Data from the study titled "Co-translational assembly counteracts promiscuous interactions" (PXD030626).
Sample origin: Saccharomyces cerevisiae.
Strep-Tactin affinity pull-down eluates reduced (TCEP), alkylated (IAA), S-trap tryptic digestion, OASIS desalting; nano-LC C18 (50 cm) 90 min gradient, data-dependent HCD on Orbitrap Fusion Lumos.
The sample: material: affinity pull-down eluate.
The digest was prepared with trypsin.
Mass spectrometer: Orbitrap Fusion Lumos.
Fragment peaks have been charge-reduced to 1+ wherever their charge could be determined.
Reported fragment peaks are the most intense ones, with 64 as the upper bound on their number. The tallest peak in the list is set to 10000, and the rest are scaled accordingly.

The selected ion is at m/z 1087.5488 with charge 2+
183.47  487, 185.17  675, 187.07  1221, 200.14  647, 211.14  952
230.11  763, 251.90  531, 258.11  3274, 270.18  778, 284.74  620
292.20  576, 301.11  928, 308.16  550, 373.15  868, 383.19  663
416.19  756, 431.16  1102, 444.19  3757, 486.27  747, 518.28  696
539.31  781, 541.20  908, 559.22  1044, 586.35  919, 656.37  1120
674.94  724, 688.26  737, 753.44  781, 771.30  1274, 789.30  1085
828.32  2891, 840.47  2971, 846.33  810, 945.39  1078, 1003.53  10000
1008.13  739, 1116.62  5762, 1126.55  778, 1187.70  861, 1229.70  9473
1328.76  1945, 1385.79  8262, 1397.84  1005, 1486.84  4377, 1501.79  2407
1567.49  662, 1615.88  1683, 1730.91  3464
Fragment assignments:
539.31	y4
753.44	y6
840.47	y7
1003.53	y8
1116.62	y9
1229.70	y10
1328.76	y11
1385.79	y12
1486.84	y13
1615.88	y14
1730.91	y15
187.07	b2
258.11	b3
444.19	b4
559.22	b5
688.26	b6
789.30	b7
846.33	b8
945.39	b9
656.37	y11-NH3²⁺
541.20	b5-H2O
771.30	b7-H2O
828.32	b8-H2O
230.11	a3
416.19	a4
270.18	GVL internal
373.15	AWD internal
431.16	WDE internal
Plausible peptides: {"(fo)-SAAWDETGVLIYSTLNHIR": 0.75, "S(fo)AAWDETGVLIYSTLNHIR": 0.10}
The site of the modification is ambiguous.
Source protein: Coatomer subunit alpha (COP1, P53622)
Location: 536-554
Observed mass: 2173.083 Da